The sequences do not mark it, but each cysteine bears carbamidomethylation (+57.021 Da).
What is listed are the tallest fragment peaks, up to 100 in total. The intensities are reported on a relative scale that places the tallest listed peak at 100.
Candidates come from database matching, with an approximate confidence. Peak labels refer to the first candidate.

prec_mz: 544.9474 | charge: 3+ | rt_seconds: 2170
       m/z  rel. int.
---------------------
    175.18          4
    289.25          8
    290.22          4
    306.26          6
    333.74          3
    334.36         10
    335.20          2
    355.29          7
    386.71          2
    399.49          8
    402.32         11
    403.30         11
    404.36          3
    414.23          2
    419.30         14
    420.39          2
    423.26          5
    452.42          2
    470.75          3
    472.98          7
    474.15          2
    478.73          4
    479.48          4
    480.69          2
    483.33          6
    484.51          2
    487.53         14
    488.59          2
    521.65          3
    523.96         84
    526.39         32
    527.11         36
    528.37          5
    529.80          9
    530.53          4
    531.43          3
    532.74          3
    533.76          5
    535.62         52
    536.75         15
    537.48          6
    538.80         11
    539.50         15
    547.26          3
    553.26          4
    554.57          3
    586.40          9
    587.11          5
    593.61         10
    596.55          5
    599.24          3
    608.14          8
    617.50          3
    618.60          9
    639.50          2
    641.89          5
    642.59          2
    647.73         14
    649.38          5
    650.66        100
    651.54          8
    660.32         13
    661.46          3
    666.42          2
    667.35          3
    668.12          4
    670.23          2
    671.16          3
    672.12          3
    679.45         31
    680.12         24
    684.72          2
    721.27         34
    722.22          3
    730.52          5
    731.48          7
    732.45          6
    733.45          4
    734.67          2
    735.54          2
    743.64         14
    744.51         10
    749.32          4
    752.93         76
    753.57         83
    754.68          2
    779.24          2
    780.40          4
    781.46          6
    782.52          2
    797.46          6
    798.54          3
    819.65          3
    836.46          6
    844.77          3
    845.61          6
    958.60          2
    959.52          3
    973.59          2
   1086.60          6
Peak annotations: 175.18 y1, 306.26 y2, 419.30 y3, 547.26 y4, 660.32 y5, 797.46 y6, 586.40 y9^2+, 679.45 y10^2+, 752.93 y11^2+, 836.46 b6, 973.59 b7, 487.53 b7^2+, 1086.60 b8, 402.32 y3-NH3, 721.27 b11-H2O^2+ or b11-NH3^2+, 420.39 y3 M+1, 661.46 y5 M+1, 798.54 y6 M+1
Best match: KFWNIFHLQP[Oxidation]MR
Confidence: 0.35
Alternatives: KFWNLFHLQP[Oxidation]MR - 0.35; KFWNIFHLQPM[Oxidation]R - 0.20

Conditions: Taxonomy: Arabidopsis thaliana. Sample details: material: recombinant phototropin2 protein; genotype: kinase-dead Phot2 (Phot2-DN). Protein cleavage by trypsin. The spectra come from LTQ Orbitrap, and fragmentation was by CID. Fragment tolerance: 0.5 m/z.